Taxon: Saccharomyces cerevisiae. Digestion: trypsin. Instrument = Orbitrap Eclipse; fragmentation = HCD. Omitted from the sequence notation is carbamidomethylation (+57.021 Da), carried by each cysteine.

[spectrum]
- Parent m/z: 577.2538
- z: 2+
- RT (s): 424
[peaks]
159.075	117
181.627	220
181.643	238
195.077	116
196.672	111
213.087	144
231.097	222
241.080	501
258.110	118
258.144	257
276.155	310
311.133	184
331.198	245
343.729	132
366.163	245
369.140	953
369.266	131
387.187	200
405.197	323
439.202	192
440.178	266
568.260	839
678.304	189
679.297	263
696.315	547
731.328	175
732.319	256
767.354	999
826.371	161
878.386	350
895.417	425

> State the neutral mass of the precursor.
From (m/z − 1.00728) × 2 we get 1152.493 Da.

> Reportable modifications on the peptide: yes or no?
None.

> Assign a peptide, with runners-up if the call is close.
EEQAQYEEK - 0.99

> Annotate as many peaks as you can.
767.354 (y6), 369.140 (b3-H2O), 568.260 (y4), 696.315 (y5), 241.080 (b2-H2O), 895.417 (y7), 878.386 (y7-NH3), 405.197 (y3), 276.155 (y2), 440.178 (b4-H2O), 679.297 (y5-NH3), 258.144 (y2-H2O), 231.097 (a2), 387.187 (y3-H2O), 439.202 (y7-H2O++), 678.304 (y5-H2O), 258.110 (internal EQ)

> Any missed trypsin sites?
No site was missed.

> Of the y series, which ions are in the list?
y2, y3, y4, y5, y6 and y7.

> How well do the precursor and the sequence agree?
Error -0.4 ppm vs. calculated m/z 577.2540.

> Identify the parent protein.
ATP synthase subunit e, mitochondrial (TIM11, P81449), residues 34 to 42.